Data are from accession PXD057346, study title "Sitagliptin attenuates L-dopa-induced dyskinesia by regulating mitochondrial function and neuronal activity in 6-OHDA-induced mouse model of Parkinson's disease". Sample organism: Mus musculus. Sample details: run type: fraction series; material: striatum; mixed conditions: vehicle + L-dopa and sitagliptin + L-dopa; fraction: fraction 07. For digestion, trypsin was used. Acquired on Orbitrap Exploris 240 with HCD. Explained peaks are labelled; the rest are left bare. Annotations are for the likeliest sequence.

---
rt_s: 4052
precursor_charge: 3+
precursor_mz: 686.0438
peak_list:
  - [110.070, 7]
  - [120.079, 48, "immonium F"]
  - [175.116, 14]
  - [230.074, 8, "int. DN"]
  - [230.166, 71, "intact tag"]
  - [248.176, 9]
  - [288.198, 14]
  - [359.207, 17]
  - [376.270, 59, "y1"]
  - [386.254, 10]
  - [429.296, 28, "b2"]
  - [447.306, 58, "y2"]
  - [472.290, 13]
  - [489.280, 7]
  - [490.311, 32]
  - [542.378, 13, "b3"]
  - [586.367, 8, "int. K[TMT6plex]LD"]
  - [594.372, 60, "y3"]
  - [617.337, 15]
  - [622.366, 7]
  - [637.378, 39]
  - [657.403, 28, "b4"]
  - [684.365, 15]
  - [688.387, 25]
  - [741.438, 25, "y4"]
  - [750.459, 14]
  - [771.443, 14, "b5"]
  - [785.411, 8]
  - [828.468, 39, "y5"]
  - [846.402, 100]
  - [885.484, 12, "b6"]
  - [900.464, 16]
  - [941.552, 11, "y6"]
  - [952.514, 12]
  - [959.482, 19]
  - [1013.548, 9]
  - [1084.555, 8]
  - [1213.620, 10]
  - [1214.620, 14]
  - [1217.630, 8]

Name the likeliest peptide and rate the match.
* AK[TMT6plex]LDNNTELSFFAK[TMT6plex] (99%)

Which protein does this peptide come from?
Isocitrate dehydrogenase [NADP] cytoplasmic (Idh1, O88844), residues 344 to 357.

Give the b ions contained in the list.
b2, b3, b4, b5 and b6.

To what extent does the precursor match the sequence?
m/z (calc) = 686.0542; error = -15.1 ppm.

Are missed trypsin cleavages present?
Missed sites: 1, after K2.